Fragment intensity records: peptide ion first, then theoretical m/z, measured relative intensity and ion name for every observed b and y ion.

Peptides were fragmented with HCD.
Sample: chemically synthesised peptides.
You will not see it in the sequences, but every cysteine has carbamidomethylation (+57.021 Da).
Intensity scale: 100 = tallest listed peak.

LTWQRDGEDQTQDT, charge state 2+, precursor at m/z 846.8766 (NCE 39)
1) 120.066|30% "y1"
2) 215.139|24% "b2"
3) 235.092|11% "y2"
4) 363.151|6% "y3"
5) 401.218|2% "b3"
6) 464.199|2% "y4"
7) 529.277|3% "b4"
8) 551.252|2% "b9^2"
9) 685.378|15% "b5"
10) 800.405|19% "b6"
11) 857.426|6% "b7"
12) 986.469|25% "b8"
13) 1101.496|100% "b9"
14) 1164.476|4% "y10"
15) 1229.555|14% "b10"
16) 1292.535|2% "y11"
17) 1330.602|4% "b11"
18) 1478.614|3% "y12"

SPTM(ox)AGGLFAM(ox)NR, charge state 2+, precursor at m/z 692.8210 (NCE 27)
1) 175.119|10% "y1"
2) 185.092|28% "b2"
3) 286.140|16% "b3"
4) 289.162|11% "y2"
5) 433.175|31% "b4"
6) 436.197|12% "y3"
7) 441.219|2% "y8^2"
8) 476.737|1% "y9^2"
9) 504.212|36% "b5"
10) 507.234|33% "y4"
11) 550.255|11% "y10^2"
12) 561.234|11% "b6"
13) 600.779|25% "y11^2"
14) 618.255|5% "b7"
15) 649.305|53% "y12^2"
16) 654.303|54% "y5"
17) 731.339|12% "b8"
18) 767.387|13% "y6"
19) 824.408|29% "y7"
20) 878.408|6% "b9"
21) 881.430|100% "y8"
22) 949.445|3% "b10"
23) 952.467|79% "y9"
24) 1096.480|2% "b11"
25) 1099.502|25% "y10"
26) 1200.550|21% "y11"
27) 1210.523|2% "b12"

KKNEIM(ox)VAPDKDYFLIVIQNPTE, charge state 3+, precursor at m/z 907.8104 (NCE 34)
1) 129.102|30% "b2^2"
2) 148.060|13% "y1"
3) 249.108|43% "y2"
4) 257.197|7% "b2"
5) 346.161|100% "y3"
6) 460.204|20% "y4"
7) 500.283|6% "b4"
8) 588.262|3% "y5"
9) 613.367|14% "b5"
10) 693.358|5% "b12^2"
11) 760.402|7% "b6"
12) 774.890|6% "b13^2"
13) 790.422|2% "y13^2"
14) 800.415|3% "y7"
15) 848.424|11% "b14^2"
16) 859.471|12% "b7"
17) 896.462|5% "y15^2"
18) 904.966|29% "b15^2"
19) 913.499|3% "y8"
20) 930.508|24% "b8"
21) 931.980|3% "y16^2"
22) 961.508|27% "b16^2"
23) 1011.042|16% "b17^2"
24) 1067.584|4% "b18^2"
25) 1142.587|5% "b10"

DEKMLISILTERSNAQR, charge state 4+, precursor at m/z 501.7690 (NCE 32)
1) 175.119|12% "y1"
2) 245.077|1% "b2"
3) 303.178|30% "y2"
4) 358.860|2% "y9^3"
5) 366.199|4% "y6^2"
6) 373.172|3% "b3"
7) 374.215|1% "y3"
8) 409.210|3% "b7^2"
9) 430.720|8% "y7^2"
10) 481.244|71% "y8^2"
11) 488.258|1% "y4"
12) 504.212|7% "b4"
13) 537.786|100% "y9^2"
14) 575.290|2% "y5"
15) 587.333|2% "y15^3"
16) 594.328|22% "y10^2"
17) 617.296|21% "b5"
18) 637.844|67% "y11^2"
19) 694.386|3% "y12^2"
20) 730.380|4% "b6"
21) 731.391|1% "y6"
22) 750.928|1% "y13^2"
23) 817.412|6% "b7"
24) 930.496|2% "b8"

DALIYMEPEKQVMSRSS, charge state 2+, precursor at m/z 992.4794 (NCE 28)
1) 187.071|14% "b2"
2) 300.155|100% "b3"
3) 413.239|51% "b4"
4) 436.215|6% "y4"
5) 567.255|10% "y5"
6) 574.790|11% "y10^2"
7) 576.303|25% "b5"
8) 639.311|7% "y11^2"
9) 666.324|7% "y6"
10) 704.832|13% "y12^2"
11) 707.343|12% "b6"
12) 786.363|54% "y13^2"
13) 794.383|12% "y7"
14) 836.386|10% "b7"
15) 842.905|36% "y14^2"
16) 896.442|8% "b15^2"
17) 899.447|18% "y15^2"
18) 922.477|10% "y8"
19) 934.966|18% "y16^2"
20) 939.958|7% "b16^2"
21) 1051.520|3% "y9"
22) 1148.573|91% "y10"
23) 1277.615|26% "y11"
24) 1318.635|2% "b11"
25) 1408.656|17% "y12"
26) 1571.719|7% "y13"

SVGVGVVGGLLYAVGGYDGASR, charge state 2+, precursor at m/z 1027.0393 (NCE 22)
1) 175.119|4% "y1"
2) 187.108|1% "b2"
3) 244.129|4% "b3"
4) 262.151|9% "y2"
5) 333.188|3% "y3"
6) 343.198|12% "b4"
7) 390.210|15% "y4"
8) 400.219|7% "b5"
9) 499.287|31% "b6"
10) 505.237|11% "y5"
11) 598.356|25% "b7"
12) 655.377|11% "b8"
13) 668.300|7% "y6"
14) 712.399|6% "b9"
15) 725.321|31% "y7"
16) 777.899|2% "y16^2"
17) 782.343|100% "y8"
18) 825.483|23% "b10"
19) 827.433|2% "y17^2"
20) 855.944|13% "y18^2"
21) 881.411|43% "y9"
22) 905.478|13% "y19^2"
23) 933.989|52% "y20^2"
24) 938.567|28% "b11"
25) 952.448|58% "y10"
26) 1101.630|22% "b12"
27) 1115.512|71% "y11"
28) 1172.667|19% "b13"
29) 1228.596|42% "y12"
30) 1271.736|26% "b14"
31) 1328.757|9% "b15"
32) 1341.680|10% "y13"
33) 1398.701|29% "y14"
34) 1455.723|82% "y15"
35) 1548.842|3% "b17"
36) 1554.791|42% "y16"
37) 1653.859|5% "y17"
38) 1663.869|3% "b18"
39) 1710.881|14% "y18"

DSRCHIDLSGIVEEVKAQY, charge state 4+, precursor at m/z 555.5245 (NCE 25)
1) 182.081|22% "y1"
2) 304.674|1% "y5^2"
3) 310.140|1% "y2"
4) 328.632|1% "b5^2"
5) 369.195|1% "y6^2"
6) 381.173|2% "b10^3"
7) 381.177|2% "y3"
8) 385.174|1% "b6^2"
9) 433.716|3% "y7^2"
10) 442.688|3% "b7^2"
11) 451.891|2% "b12^3"
12) 483.251|5% "y8^2"
13) 494.905|2% "b13^3"
14) 499.230|4% "b8^2"
15) 509.272|9% "y4"
16) 542.746|4% "b9^2"
17) 571.256|70% "b10^2"
18) 608.340|16% "y5"
19) 627.798|100% "b11^2"
20) 637.319|3% "b17^3"
21) 677.333|38% "b12^2"
22) 680.006|12% "b18^3"
23) 737.383|21% "y6"
24) 741.854|16% "b13^2"
25) 769.341|1% "b6"
26) 806.375|9% "b14^2"
27) 855.909|5% "b15^2"
28) 866.425|21% "y7"
29) 884.368|1% "b7"
30) 955.475|1% "b17^2"
31) 965.494|2% "y8"
32) 997.452|1% "b8"
33) 1141.505|2% "b10"
34) 1254.590|1% "b11"

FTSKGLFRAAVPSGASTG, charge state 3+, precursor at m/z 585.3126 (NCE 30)
1) 177.087|85% "y2"
2) 249.123|15% "b2"
3) 264.119|17% "y3"
4) 336.155|2% "b3"
5) 464.250|3% "b4"
6) 469.266|3% "b8^2"
7) 487.257|5% "y11^2"
8) 504.785|1% "b9^2"
9) 521.272|4% "b5"
10) 540.303|14% "b10^2"
11) 589.838|90% "b11^2"
12) 634.356|3% "b6"
13) 638.364|11% "b12^2"
14) 681.880|30% "b13^2"
15) 710.391|96% "b14^2"
16) 745.909|100% "b15^2"
17) 781.424|17% "b7"
18) 789.425|36% "b16^2"
19) 1008.562|1% "b9"
20) 1079.600|5% "b10"
21) 1178.668|40% "b11"

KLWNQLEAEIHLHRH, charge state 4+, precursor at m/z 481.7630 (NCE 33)
1) 156.077|100% "y1"
2) 214.636|3% "b3^2"
3) 225.122|3% "y3^2"
4) 242.186|17% "b2"
5) 271.658|17% "b4^2"
6) 281.664|13% "y4^2"
7) 312.178|32% "y2"
8) 335.687|11% "b5^2"
9) 350.194|46% "y5^2"
10) 381.200|1% "y9^3"
11) 392.229|1% "b6^2"
12) 406.736|28% "y6^2"
13) 418.895|1% "y10^3"
14) 428.266|15% "b3"
15) 449.237|44% "y3"
16) 471.257|14% "y7^2"
17) 506.775|60% "y8^2"
18) 542.309|11% "b4"
19) 571.297|71% "y9^2"
20) 627.839|18% "y10^2"
21) 670.367|21% "b5"
22) 699.380|25% "y5"
23) 748.889|1% "y12^2"
24) 783.451|3% "b6"
25) 812.464|5% "y6"
26) 912.494|1% "b7"
27) 941.506|2% "y7"
28) 1012.544|1% "y8"

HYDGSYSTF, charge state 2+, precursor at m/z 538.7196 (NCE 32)
1) 166.086|100% "y1"
2) 267.134|40% "y2"
3) 301.130|43% "b2"
4) 354.166|3% "y3"
5) 405.656|3% "b7^2"
6) 416.156|9% "b3"
7) 473.178|8% "b4"
8) 560.210|54% "b5"
9) 723.273|35% "b6"
10) 810.305|15% "b7"
11) 911.353|8% "b8"

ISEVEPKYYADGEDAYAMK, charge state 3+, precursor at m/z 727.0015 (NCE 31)
1) 147.113|53% "y1"
2) 201.123|92% "b2"
3) 278.153|40% "y2"
4) 330.166|10% "b3"
5) 349.190|41% "y3"
6) 512.254|14% "y4"
7) 583.291|37% "y5"
8) 698.318|40% "y6"
9) 811.364|100% "y14^2"
10) 884.382|67% "y8"
11) 925.419|13% "y16^2"
12) 999.409|47% "y9"
13) 1033.457|65% "y18^2"
14) 1070.446|32% "y10"
15) 1233.509|40% "y11"
16) 1396.573|25% "y12"

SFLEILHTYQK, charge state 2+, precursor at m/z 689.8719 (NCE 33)
1) 147.113|19% "y1"
2) 235.108|100% "b2"
3) 275.171|10% "y2"
4) 338.674|1% "y5^2"
5) 348.192|35% "b3"
6) 395.216|2% "y6^2"
7) 438.235|16% "y3"
8) 451.758|8% "y7^2"
9) 477.234|35% "b4"
10) 516.280|9% "y8^2"
11) 539.282|31% "y4"
12) 572.822|32% "y9^2"
13) 590.318|12% "b5"
14) 646.356|7% "y10^2"
15) 676.341|53% "y5"
16) 703.403|3% "b6"
17) 789.425|51% "y6"
18) 840.461|7% "b7"
19) 902.509|39% "y7"
20) 941.509|6% "b8"
21) 1031.552|51% "y8"
22) 1104.572|3% "b9"
23) 1144.636|37% "y9"
24) 1232.631|4% "b10"